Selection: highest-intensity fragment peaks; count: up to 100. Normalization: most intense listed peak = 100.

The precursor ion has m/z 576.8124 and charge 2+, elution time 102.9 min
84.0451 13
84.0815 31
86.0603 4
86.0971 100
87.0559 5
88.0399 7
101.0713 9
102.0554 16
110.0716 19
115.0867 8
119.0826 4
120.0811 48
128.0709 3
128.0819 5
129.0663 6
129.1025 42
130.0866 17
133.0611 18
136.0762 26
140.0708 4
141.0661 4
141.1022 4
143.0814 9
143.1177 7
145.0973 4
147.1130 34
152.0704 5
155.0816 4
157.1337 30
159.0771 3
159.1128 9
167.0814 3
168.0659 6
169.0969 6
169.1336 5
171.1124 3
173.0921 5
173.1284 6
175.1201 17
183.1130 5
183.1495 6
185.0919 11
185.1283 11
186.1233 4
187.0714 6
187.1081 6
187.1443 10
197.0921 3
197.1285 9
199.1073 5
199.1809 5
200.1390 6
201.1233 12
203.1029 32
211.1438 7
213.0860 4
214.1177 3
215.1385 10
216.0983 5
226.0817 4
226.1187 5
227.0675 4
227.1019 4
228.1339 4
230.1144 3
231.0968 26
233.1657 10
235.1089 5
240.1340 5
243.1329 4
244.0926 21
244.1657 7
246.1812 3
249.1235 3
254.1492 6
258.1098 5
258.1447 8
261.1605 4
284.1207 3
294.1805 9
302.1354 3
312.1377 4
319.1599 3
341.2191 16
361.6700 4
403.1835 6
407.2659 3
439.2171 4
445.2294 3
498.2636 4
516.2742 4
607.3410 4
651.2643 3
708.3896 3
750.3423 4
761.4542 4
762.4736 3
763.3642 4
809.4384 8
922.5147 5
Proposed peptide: TELTTAEIFK [high, 99%]
Modified residues: none; Molecular formula: C52H85N11O18; Monoisotopic mass: 1151.6074 Da; Mass error: +2.5 ppm; Share of listed intensity explained: 44%; Protein match: Uncharacterized protein Y92H12BR.3 (Y92H12BR.3, Q9BPN8); Location: 540-549; Specificity: one end was not made by the enzyme; Residues the ladder does not order: T1-E2, A6-E7
Peak identities: 84.0451 (imm E-18), 84.0815 (imm K-17), 86.0971 (imm L/I), 102.0554 (imm E), 120.0811 (imm F), 129.1025 (y1-18), 130.0866 (y1-17), 147.1130 (y1), 203.1029 (a2), 213.0860 (b2-18), 231.0968 (b2), 284.1207 (internal TAE-18), 294.1805 (y2), 302.1354 (internal TAE), 403.1835 (internal TTAE), 407.2659 (y3), 445.2294 (b4), 607.3410 (y5), 708.3896 (y6), 809.4384 (y7), 922.5147 (y8)

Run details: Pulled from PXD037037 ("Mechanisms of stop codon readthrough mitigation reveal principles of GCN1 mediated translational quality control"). Species in the dataset: Caenorhabditis elegans and Homo sapiens. Enzymatic digestion was performed using trypsin. Fragmentation by HCD; spectra measured on Q Exactive HF.